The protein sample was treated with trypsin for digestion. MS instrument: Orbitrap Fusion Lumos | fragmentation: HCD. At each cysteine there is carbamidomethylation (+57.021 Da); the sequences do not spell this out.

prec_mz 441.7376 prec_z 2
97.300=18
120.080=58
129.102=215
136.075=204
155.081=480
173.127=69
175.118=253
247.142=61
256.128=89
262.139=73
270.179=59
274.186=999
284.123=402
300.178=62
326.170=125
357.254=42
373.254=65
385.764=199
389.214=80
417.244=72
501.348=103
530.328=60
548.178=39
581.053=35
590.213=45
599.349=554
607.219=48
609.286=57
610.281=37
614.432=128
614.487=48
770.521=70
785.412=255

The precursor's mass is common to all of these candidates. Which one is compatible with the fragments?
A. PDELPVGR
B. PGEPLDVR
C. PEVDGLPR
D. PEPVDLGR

The answer is PGEPLDVR, option B. Matches (b and y ions) = 2 for A, 9 for B, 3 for C and 2 for D.

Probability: 0.99
Matched peaks:
mz,ion
155.08,b2
175.12,y1
256.13,a3
274.19,y2
284.12,b3
300.18,y5++
326.17,int(PLD)
389.21,y3
599.35,y5
609.29,b6
785.41,y7